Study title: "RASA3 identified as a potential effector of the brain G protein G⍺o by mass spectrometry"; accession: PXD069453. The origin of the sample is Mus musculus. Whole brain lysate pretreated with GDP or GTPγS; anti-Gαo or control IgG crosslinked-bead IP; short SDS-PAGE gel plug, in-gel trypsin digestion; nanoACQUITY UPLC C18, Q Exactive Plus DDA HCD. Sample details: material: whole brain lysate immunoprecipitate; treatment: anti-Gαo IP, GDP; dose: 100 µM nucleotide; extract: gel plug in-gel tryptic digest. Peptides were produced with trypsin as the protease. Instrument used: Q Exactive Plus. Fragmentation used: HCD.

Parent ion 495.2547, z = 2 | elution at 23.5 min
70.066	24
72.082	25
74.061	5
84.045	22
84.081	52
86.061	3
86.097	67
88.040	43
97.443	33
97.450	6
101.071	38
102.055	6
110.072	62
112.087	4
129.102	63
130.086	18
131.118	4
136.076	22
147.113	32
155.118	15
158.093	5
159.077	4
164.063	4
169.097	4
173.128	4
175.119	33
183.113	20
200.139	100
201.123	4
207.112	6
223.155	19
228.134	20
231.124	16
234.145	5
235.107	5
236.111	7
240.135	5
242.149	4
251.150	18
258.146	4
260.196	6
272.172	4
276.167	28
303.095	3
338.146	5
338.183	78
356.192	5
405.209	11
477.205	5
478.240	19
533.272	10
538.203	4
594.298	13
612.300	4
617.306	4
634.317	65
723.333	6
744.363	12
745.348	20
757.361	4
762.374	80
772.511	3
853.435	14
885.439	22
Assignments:
74.061,immonium T
84.045,immonium E-H2O
86.097,immonium L/I
101.071,immonium Q
102.055,immonium E
112.087,immonium R-NH3
158.093,y1-NH3
175.119,y1
200.139,a2
228.134,b2
242.149,int LQ
276.167,y2
338.183,b3-H2O
356.192,b3
405.209,y3
533.272,y4
634.317,y5
744.363,y6-H2O
745.348,y6-NH3
762.374,y6
Sequences that fit:
#1 NLQTQETR: 99%
Chemical formula: C39H68N14O16 | Monoisotopic mass: 988.4938 Da | Mass error: +1.1 ppm | Matched intensity: 49% | Bond coverage: 6 of 7 | Protein match: Receptor-type tyrosine-protein phosphatase-like N (Ptprn, Q60673) | Order not shown by the fragments: N1-L2